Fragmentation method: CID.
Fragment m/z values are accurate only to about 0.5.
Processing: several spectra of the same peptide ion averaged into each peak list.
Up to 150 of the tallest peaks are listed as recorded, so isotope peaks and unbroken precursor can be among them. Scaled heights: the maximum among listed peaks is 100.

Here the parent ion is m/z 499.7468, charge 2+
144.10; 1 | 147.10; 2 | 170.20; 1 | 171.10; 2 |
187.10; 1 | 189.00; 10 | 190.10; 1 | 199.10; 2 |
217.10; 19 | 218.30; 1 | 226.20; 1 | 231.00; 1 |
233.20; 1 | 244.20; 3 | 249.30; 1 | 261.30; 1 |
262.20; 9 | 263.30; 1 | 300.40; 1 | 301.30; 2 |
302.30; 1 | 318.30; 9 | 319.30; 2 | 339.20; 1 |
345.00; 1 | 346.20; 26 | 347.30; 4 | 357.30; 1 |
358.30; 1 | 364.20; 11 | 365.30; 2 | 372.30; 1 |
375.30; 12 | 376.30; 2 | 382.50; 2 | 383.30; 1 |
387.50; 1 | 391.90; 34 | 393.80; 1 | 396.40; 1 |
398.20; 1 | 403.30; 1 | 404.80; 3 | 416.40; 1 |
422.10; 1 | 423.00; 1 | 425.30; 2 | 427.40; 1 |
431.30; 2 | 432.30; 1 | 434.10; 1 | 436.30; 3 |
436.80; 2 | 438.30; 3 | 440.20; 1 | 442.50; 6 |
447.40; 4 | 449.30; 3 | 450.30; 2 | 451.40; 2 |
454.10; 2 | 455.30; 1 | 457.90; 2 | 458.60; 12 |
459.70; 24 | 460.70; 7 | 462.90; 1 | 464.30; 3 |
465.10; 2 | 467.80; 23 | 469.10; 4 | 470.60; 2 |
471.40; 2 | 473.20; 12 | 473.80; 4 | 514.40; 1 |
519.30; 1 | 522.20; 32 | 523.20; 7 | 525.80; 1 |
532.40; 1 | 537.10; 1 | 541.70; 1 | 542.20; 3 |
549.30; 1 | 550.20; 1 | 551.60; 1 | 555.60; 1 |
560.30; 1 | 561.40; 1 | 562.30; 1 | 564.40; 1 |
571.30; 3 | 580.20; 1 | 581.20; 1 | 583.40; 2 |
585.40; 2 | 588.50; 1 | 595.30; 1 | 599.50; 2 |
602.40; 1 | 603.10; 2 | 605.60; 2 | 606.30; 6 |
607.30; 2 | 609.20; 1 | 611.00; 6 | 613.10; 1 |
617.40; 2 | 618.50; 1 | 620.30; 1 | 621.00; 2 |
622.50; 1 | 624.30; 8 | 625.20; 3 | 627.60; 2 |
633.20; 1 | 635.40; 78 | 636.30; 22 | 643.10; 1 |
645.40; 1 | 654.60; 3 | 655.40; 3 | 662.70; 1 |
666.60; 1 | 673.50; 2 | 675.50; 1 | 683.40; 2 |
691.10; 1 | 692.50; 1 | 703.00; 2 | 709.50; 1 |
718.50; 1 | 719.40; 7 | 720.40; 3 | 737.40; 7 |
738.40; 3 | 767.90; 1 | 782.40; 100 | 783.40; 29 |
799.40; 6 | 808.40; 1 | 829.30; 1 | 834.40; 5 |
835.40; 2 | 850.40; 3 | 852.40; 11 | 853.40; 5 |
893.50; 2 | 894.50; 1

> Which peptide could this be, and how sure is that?
DTFLM(+15.99)IDK (confidence 99%)

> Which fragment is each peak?
189.00: a2 | 217.10: b2 | 244.20: y2-H2O | 262.20: y2 | 318.30: y5(2+) | 346.20: b3-H2O | 364.20: b3 | 365.30: b3 M+1 | 375.30: y3 | 376.30: y3 M+1 | 391.90: y6(2+) | 449.30: a4 | 522.20: y4 | 523.20: y4 M+1 | 606.30: b5-H2O | 607.30: b5-H2O M+1 | 624.30: b5 | 625.20: b5 M+1 | 635.40: y5 | 636.30: y5 M+1 | 719.40: b6-H2O | 720.40: b6-H2O M+1 | 737.40: b6 | 738.40: b6 M+1 | 782.40: y6 | 783.40: y6 M+1 | 834.40: b7-H2O | 835.40: b7-H2O M+1 | 852.40: b7 | 853.40: b7 M+1

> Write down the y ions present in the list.
y2, y3, y4, y5 and y6.

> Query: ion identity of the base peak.
At m/z 782.40 the ion is y6, which denotes the last 6 residues (FLMIDK), charge 1+.

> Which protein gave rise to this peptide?
Quinone-dependent D-lactate dehydrogenase (dld, P06149), residues 324 to 331.

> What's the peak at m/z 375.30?
m/z 375.30 is identified as y3, representing the last 3 residues (IDK), charge 1+.